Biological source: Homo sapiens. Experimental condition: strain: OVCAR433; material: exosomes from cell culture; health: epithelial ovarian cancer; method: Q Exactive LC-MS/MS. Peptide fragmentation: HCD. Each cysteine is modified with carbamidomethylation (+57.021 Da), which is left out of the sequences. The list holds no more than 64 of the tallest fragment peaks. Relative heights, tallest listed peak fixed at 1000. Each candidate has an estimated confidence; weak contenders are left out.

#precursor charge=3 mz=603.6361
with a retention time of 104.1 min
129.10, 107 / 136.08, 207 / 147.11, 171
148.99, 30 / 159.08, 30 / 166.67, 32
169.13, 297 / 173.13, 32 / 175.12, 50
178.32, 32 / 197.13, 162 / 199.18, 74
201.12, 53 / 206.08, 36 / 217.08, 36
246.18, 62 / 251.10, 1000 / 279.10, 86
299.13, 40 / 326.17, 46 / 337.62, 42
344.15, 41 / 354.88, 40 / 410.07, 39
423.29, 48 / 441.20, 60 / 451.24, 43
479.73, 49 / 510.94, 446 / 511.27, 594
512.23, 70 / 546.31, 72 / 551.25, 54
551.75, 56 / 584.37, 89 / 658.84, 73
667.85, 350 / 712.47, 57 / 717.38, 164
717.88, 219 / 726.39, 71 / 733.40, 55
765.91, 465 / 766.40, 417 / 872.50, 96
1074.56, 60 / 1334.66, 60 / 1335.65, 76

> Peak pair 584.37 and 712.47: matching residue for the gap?
Taking the difference yields 128.10, in agreement with lysine (K), residue mass 128.09.

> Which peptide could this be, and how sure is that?
DYPVEDAFCKPQLVK 0.99

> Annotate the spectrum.
y1-H2O: 129.10
Imm-Y: 136.08
y1: 147.11
internal-PV-CO: 169.13
internal-PV: 197.13
y2: 246.18
a2: 251.10
b2: 279.10
internal-PVE: 326.17
internal-PVED: 441.20
y13^3: 510.94
y13^3 13C: 511.27
internal-PVEDA: 512.23
y5: 584.37
y11-H2O^2: 658.84
y11^2: 667.85
y6: 712.47
y12^2: 717.38
y12^2 13C: 717.88
y13^2: 765.91
y7: 872.50
y11: 1334.66